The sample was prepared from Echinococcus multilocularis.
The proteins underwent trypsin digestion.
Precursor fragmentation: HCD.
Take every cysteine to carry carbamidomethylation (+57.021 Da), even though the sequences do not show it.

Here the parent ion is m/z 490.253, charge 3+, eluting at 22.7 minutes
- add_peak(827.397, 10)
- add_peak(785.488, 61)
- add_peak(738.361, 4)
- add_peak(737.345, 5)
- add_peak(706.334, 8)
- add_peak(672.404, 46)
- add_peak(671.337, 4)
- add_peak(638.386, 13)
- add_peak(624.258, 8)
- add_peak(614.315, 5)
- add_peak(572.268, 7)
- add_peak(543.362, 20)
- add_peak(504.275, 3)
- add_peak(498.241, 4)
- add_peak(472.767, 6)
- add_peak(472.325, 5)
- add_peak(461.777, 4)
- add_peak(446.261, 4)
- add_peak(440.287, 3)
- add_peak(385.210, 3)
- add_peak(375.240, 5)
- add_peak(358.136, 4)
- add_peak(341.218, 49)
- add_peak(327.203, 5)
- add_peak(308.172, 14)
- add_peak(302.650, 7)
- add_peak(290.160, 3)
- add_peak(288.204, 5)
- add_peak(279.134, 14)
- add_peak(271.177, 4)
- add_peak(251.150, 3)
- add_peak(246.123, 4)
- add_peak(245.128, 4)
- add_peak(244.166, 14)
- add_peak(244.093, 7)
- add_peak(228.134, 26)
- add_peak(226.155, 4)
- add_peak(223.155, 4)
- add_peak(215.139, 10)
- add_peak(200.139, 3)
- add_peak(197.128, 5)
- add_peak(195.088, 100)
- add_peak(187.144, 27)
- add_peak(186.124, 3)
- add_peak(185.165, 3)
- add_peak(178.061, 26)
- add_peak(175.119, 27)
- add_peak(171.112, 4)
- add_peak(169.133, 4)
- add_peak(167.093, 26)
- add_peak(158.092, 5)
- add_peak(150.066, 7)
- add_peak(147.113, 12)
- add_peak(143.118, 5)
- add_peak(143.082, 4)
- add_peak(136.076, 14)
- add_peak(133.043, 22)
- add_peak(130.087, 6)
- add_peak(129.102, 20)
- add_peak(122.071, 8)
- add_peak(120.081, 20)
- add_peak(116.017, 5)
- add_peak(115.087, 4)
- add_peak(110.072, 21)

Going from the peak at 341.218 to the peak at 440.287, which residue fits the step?
The interval measures 99.069 and matches valine (V), residue mass 99.068.

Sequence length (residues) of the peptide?
13 residues in total.

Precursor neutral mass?
The m/z less the proton mass (1.00728), all multiplied by 3, is 1467.737 Da.

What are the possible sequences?
TLDQNVCPTVPPK
Posterior probability: 0.99

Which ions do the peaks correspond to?
341.218: y3, 187.144: a2, 133.043: imm. C(cam), 129.102: y1-H2O, 244.166: y2, 638.386: y6, 147.113: y1, 215.139: b2, 572.268: b5, 130.087: y1-NH3, 197.128: b2-H2O, 226.155: y2-H2O, 671.337: b6, 171.112: y3^2+, 440.287: y4

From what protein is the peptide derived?
Succinate dehydrogenase [ubiquinone] flavoprotein subunit, mitochondrial (EmuJ_000422600, A0A068Y498), residues 645 to 657; the same sequence is also encoded elsewhere (other genes: 1).

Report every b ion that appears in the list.
b2, b5 and b6.

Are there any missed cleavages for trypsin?
No site was missed.

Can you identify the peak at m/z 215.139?
Peak at m/z 215.139, assigned b2: the first 2 residues (TL), charge 1+.